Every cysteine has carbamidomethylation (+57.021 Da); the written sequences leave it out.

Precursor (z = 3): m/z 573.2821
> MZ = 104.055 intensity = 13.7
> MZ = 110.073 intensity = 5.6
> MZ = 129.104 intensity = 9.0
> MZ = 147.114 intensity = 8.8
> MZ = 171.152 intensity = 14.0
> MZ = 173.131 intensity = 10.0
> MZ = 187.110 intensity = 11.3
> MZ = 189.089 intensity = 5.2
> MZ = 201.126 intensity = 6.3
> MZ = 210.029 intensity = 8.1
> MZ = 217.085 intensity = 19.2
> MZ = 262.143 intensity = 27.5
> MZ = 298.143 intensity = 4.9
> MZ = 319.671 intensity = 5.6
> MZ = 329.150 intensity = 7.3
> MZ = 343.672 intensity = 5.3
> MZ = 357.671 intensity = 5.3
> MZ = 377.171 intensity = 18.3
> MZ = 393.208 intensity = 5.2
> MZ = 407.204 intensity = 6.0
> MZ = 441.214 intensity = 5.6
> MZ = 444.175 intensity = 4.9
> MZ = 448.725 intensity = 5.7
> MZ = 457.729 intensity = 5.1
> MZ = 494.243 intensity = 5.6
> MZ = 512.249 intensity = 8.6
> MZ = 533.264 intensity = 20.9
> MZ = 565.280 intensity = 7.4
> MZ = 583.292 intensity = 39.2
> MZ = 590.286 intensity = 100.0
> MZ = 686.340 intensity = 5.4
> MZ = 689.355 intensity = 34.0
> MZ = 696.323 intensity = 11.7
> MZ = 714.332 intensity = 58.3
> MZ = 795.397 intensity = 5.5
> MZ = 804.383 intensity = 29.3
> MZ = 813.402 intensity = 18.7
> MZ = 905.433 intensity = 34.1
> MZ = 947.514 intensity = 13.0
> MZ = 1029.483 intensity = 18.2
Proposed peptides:
1. TTHTAAMVTDVGGVDDK: very strong
Modifications: none | Theoretical neutral mass: 1716.7989 Da | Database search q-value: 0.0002 | Order not fixed by the main ion series: T1-T4, G13-V14
Peak identities:
147.114  y1
262.143  y2
377.171  y3
189.089  y3^2+
533.264  y5
590.286  y6
689.355  y7
804.383  y8
905.433  y9
441.214  b4
512.249  b5
583.292  b6
714.332  b7
357.671  b7^2+
813.402  b8
407.204  b8^2+
457.729  b9^2+
1029.483  b10
129.104  y1-H2O
494.243  b5-H2O
565.280  b6-H2O
696.323  b7-H2O
795.397  b8-H2O
448.725  b9-H2O^2+
686.340  a7
173.131  internal-VT-CO
201.126  internal-VT
217.085  internal-TD
329.150  internal-DVGG
104.055  immonium M
110.073  immonium H

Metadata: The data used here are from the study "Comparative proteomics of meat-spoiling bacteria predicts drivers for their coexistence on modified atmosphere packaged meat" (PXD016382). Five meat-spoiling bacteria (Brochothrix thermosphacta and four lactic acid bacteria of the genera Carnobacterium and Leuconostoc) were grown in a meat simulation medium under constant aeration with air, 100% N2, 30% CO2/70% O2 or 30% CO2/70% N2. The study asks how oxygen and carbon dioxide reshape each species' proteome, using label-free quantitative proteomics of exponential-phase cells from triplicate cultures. The protease used was trypsin. The measurements used Q Exactive HF-X as the mass spectrometer and HCD for fragmentation.